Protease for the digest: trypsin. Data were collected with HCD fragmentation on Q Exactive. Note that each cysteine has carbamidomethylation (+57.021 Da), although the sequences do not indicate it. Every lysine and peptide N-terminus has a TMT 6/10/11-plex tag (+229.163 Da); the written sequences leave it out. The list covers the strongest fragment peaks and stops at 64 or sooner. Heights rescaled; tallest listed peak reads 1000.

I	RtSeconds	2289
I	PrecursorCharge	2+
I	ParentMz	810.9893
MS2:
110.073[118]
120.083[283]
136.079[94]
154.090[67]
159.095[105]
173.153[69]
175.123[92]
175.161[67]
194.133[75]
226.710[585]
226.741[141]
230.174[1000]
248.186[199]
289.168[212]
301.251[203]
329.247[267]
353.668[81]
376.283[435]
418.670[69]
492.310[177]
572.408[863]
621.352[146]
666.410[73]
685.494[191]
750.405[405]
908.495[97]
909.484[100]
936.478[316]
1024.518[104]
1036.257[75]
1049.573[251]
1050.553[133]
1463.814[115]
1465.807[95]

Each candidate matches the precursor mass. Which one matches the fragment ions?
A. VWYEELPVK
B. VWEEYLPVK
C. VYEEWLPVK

Option C.

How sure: very strong, 99%
Explained peaks:
- 376.283: y1
- 572.408: y3
- 685.494: y4
- 329.247: b1
- 492.310: b2
- 621.352: b3
- 750.405: b4
- 936.478: b5
- 1049.573: b6
- 301.251: a1
- 908.495: a5
- 136.079: Imm-Y
- 159.095: Imm-W
- 230.174: tag ion
- 909.484: a5 isotope